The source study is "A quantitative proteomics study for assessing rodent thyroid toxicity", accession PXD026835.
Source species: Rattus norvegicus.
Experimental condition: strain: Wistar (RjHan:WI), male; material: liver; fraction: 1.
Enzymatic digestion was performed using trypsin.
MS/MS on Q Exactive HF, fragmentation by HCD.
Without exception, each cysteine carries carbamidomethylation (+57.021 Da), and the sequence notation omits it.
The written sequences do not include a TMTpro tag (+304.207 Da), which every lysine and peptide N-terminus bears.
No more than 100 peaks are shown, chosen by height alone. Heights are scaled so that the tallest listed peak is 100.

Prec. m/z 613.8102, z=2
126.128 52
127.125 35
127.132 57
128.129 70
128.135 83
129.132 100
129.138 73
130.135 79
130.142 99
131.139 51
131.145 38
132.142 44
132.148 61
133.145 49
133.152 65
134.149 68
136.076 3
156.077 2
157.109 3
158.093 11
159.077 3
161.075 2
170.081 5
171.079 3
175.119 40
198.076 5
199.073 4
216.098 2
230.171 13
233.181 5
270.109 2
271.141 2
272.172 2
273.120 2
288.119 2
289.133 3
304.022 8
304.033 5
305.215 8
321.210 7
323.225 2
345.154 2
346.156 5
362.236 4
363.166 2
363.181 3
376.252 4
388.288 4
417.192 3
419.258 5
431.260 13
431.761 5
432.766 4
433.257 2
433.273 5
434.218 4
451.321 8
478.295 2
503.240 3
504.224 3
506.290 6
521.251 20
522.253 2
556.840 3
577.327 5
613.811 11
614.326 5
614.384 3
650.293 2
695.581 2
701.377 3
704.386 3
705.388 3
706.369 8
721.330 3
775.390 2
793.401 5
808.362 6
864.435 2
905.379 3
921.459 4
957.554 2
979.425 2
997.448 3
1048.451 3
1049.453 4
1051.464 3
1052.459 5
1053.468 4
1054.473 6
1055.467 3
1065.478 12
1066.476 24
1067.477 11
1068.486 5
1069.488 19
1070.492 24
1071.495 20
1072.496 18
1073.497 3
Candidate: NSAESAGMR (99%)
Mods: only the fixed ones
Formula: C42[13C]7H84N14[15N]2O18S
Precursor error: +1.0 ppm
Bond coverage: 8 of 8
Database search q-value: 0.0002
Source protein: Xaa-Pro aminopeptidase 1 (Xpnpep1, O54975)
Position in protein: 323-331
Observed mass: 1225.606 Da
Annotation:
| m/z | ion |
|---|---|
| 175.12 | y1 |
| 363.18 | y3 |
| 434.22 | y4 |
| 521.25 | y5 |
| 650.29 | y6 |
| 721.33 | y7 |
| 808.36 | y8 |
| 419.26 | b1 |
| 506.29 | b2 |
| 577.33 | b3 |
| 706.37 | b4 |
| 793.40 | b5 |
| 864.44 | b6 |
| 921.46 | b7 |
| 157.11 | y1-H2O |
| 158.09 | y1-NH3 |
| 289.13 | y2-NH3 |
| 346.16 | y3-NH3 |
| 417.19 | y4-NH3 |
| 503.24 | y5-H2O |
| 504.22 | y5-NH3 |
| 775.39 | b5-H2O |
| 478.30 | a2 |
| 613.81 | parent^2+ |
| 216.10 | int. SAG |
| 270.11 | int. SAE-H2O |
| 288.12 | int. SAE |
| 305.22 | tag ion |
| 126.13 | tag reporter |
| 127.13 | tag reporter |
| 127.13 | tag reporter |
| 128.13 | tag reporter |
| 128.14 | tag reporter |
| 129.13 | tag reporter |
| 129.14 | tag reporter |
| 130.14 | tag reporter |
| 130.14 | tag reporter |
| 131.14 | tag reporter |
| 131.15 | tag reporter |
| 132.14 | tag reporter |
| 132.15 | tag reporter |
| 133.15 | tag reporter |
| 133.15 | tag reporter |
| 134.15 | tag reporter |
| 522.25 | y5 isotope |